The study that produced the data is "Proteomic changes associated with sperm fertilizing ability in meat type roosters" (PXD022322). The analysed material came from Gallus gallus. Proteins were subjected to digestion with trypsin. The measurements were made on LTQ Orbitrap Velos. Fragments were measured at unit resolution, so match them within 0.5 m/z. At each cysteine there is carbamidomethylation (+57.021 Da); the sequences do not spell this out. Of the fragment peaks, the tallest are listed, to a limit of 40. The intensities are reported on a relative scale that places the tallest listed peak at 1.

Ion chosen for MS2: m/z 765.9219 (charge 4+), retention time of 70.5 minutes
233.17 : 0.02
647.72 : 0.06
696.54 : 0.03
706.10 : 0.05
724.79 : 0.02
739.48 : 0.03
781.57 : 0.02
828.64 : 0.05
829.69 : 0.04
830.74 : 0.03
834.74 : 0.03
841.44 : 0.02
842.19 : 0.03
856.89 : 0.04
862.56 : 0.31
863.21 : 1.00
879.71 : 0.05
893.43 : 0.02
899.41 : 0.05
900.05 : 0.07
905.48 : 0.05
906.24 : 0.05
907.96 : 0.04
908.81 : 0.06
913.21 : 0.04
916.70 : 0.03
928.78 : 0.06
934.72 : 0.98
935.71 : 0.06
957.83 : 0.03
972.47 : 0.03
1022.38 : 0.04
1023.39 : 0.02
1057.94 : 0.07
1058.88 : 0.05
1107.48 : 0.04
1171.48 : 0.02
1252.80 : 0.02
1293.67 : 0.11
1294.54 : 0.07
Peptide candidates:
1. FLSQPFQVAEVFTGHM[Oxidation]GKLVPLKETIK (very strong)
Elemental formula: C143H226N34O38S; Error: +2.2 ppm; Cleavages seen: 7 of 26; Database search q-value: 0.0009; Residues the ladder does not order: F1-Q4, P5-F6, Q7-E10, T13-V20, P21-T25, I26-K27
Labelled peaks: a2 233.17; y7 828.64; y7 isotope 829.69; y15^2 834.74; y23^3 862.56; y16^2 907.96; b25^3 934.72; y17^2 957.83; y21^2 1171.48; y23^2 1293.67